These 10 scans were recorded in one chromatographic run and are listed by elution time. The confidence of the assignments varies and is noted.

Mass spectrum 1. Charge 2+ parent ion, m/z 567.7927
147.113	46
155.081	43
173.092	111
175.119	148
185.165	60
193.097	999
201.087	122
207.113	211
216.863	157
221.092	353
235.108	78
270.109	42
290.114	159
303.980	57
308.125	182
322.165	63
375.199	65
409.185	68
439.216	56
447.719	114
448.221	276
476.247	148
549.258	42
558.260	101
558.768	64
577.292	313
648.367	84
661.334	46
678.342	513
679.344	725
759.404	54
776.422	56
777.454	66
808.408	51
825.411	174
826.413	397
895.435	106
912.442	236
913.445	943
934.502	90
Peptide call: AESAQAPSVFK
Posterior probability: 80%
Observed mass: 1133.571 Da
What each peak is:
mz,ion
201.087,b2
173.092,a2
558.260,b6
934.502,y9
648.367,y6
776.422,y7
759.404,y7-NH3
147.113,y1
270.109,b3-H2O

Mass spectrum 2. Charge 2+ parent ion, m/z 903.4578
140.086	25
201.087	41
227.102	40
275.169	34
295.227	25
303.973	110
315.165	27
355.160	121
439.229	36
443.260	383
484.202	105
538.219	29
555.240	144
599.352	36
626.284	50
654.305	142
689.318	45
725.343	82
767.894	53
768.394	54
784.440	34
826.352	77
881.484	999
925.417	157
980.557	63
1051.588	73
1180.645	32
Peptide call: AEAPEQEAVPGGAGVPAAGK
Posterior probability: 99%
PTMs: none
Chemical formula: C77H124N22O28
Intensity explained: 89%
Protein match: Microtubule associated protein 6 (MAP6, E1B919)
Observed mass: 1804.901 Da
What each peak is:
mz,ion
881.484,y11
443.260,y5
925.417,b9
555.240,int. PEQEA
654.305,int. PEQEAV
355.160,int. PEQ
484.202,int. PEQE
826.352,b8
1051.588,y13
980.557,y12
768.394,y17 2+ isotope
767.894,y17 2+
626.284,b6
201.087,b2
227.102,int. PE
439.229,int. PGGAGV
599.352,y7
784.440,y10
275.169,y3
1180.645,y14

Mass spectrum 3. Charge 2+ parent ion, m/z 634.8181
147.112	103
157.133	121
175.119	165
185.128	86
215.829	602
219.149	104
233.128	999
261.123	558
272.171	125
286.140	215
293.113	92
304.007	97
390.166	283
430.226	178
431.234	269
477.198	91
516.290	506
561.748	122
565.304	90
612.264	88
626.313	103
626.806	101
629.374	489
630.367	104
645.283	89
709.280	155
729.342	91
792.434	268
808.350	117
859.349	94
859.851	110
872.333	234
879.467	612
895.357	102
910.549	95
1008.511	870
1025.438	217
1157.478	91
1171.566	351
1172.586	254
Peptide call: PYESYIGANVR
Posterior probability: 99%
PTMs: none
Chemical formula: C57H85N15O18
Intensity explained: 59%
Protein match: Vacuolar protein sorting-associated protein 26A (VPS26A, Q0VD53)
Observed mass: 1267.622 Da
What each peak is:
mz,ion
233.128,a2
1008.511,y9
879.467,y8
261.123,b2
516.290,y5
629.374,y6
1171.566,y10
390.166,b3
431.234,y8-H2O 2+
792.434,y7
175.119,y1
293.113,int. YE
477.198,b4

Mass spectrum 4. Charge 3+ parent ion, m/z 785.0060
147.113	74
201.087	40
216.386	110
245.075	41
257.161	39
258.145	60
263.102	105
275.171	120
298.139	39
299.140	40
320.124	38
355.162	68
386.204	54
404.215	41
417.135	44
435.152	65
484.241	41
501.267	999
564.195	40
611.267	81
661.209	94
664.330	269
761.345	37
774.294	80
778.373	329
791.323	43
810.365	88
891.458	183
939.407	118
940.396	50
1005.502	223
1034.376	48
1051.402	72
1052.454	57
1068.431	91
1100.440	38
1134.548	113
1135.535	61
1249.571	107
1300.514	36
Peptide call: AEPAEAQSEEEEIEAQGEYDK at M+1
Posterior probability: 90%
PTMs: none
Chemical formula: C97H146N24O44
Intensity explained: 11%
Protein match: Microtubule-associated protein (MAP2, F1MEW3)
Observed mass: 2351.996 Da (M+1 peak)
What each peak is:
mz,ion
939.407,y8
810.365,y7
611.267,y5
147.113,y1
201.087,b2
298.139,b3
1300.514,b12

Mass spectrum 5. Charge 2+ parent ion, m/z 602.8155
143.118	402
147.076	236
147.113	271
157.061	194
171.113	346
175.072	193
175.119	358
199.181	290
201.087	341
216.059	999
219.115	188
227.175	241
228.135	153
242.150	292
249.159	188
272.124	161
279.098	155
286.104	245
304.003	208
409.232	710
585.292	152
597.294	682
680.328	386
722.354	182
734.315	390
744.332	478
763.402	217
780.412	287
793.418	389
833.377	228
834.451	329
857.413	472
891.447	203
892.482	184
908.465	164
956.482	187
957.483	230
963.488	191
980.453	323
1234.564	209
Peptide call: GLAEALQM(ox)EVK
Posterior probability: 70%
Observed mass: 1203.616 Da
What each peak is:
mz,ion
143.118,a2
171.113,b2
242.150,b3
147.113,y1
763.402,y6
963.488,y8

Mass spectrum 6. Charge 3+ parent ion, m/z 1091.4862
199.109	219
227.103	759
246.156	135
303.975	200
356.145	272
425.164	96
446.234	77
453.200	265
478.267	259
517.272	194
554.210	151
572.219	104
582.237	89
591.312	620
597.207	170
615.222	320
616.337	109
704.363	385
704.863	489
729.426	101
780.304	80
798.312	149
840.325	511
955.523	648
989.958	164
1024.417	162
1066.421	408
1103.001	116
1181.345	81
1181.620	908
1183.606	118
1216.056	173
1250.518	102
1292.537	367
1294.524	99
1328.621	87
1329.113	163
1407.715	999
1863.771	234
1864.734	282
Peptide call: GPC(cam)GGGEPQPEPEPEESEPEPEPELVAAEAR at M+2
Posterior probability: 90%
PTMs: carbamidomethylation on C3
Chemical formula: C137H208N36O55S
Intensity explained: 86%
Protein match: Protein phosphatase 1E (PPM1E, F1N580)
Observed mass: 3271.437 Da (M+2 peak)
What each peak is:
mz,ion
1407.715,y13
1181.620,y11
227.103,int. EP
955.523,y9
591.312,y11 2+
840.325,b9
704.863,y13 2+ isotope
1066.421,b11
704.363,y13 2+
1292.537,b13
615.222,b7
356.145,int. EPE
453.200,int. PEPE
478.267,y9 2+
1863.771,b18
199.109,int. EP-CO
517.272,y5
1216.056,y22 2+
597.207,b7-H2O
989.958,y18 2+
1329.113,y24 2+ isotope
246.156,y2
1103.001,y20 2+
616.337,y6
572.219,int. PEESE
729.426,y7
582.237,int. PEPEE
1328.621,y24 2+
446.234,y4

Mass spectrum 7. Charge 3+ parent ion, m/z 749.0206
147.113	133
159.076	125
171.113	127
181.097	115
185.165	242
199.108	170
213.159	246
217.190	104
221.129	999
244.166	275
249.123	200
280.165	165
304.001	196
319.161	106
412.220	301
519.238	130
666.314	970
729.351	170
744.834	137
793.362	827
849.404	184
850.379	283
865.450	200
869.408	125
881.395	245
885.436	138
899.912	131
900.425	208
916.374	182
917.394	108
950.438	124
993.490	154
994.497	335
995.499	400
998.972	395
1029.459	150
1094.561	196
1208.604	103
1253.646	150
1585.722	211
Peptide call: no confident match
Observed mass: 2244.040 Da

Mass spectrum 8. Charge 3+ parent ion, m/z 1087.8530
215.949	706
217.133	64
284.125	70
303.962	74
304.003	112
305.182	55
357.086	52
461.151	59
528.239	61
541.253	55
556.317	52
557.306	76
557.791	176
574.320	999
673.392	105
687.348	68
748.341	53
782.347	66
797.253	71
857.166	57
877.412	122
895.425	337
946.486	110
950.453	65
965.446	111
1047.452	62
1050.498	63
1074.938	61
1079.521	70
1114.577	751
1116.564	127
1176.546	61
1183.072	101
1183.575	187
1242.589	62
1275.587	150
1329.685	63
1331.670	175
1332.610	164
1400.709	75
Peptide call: FPTGTYDLPGPEGPGPFEASQPADSAVPATASK at M+2
Posterior probability: 90%
PTMs: none
Chemical formula: C146H215N35O50
Intensity explained: 61%
Protein match: Microtubule associated protein 1A (MAP1A, A0A3Q1M9Z4)
Observed mass: 3260.537 Da (M+2 peak)
What each peak is:
mz,ion
574.320,y6
1114.577,y12
895.425,b8
1183.575,y25 2+ isotope
557.791,y12 2+
1332.610,b13
1275.587,b12
877.412,b8-H2O
946.486,y10
673.392,y7
1183.072,y25 2+
1400.709,y15
284.125,int. GPE
782.347,b7
217.133,a2
1329.685,y14
305.182,y3
556.317,y6-H2O

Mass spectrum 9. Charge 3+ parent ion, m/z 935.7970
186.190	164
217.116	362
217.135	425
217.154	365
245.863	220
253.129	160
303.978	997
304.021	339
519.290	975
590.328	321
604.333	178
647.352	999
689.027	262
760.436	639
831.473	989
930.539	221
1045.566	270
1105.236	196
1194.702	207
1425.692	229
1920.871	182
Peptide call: FGSAVAHLGDLNQDGYNDVAIGAPFAGK at M+1
Posterior probability: 90%
PTMs: none
Chemical formula: C125H186N34O40
Intensity explained: 51%
Protein match: Integrin alpha-8 (ITGA8, E1BNM2)
Observed mass: 2804.369 Da (M+1 peak)
What each peak is:
mz,ion
647.352,y7
831.473,y9
519.290,y5
760.436,y8
590.328,y6
1045.566,y11
930.539,y10

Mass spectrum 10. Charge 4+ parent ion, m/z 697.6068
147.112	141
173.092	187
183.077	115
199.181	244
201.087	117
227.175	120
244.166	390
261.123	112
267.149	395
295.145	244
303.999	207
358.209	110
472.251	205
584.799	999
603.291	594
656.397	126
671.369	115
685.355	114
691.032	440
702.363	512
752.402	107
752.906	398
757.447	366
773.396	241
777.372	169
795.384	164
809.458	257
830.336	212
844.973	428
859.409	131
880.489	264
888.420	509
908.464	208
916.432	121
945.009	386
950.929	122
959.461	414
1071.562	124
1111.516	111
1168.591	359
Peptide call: IQFHN(deam)VKPEC(cam)LDAYNSLTEAVLPK
Posterior probability: 50%
Other candidates: IQ(deam)FHNVKPEC(cam)LDAYNSLTEAVLPK (confidence 25%)
The fragments leave the site open.
Observed mass: 2786.398 Da
What each peak is for the first candidate:
mz,ion
702.363,y13-NH3 2+
244.166,y2
757.447,y7
777.372,b13 2+
147.112,y1
656.397,y6
950.929,b16-NH3 2+

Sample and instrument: Source organism: Bos taurus. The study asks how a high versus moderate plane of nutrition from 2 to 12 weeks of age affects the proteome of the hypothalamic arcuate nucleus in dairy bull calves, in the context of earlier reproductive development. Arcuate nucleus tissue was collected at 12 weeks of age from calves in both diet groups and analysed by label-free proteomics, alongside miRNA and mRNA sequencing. Peptides were produced with trypsin as the protease. Spectra were acquired by HCD fragmentation; the instrument was Q Exactive HF.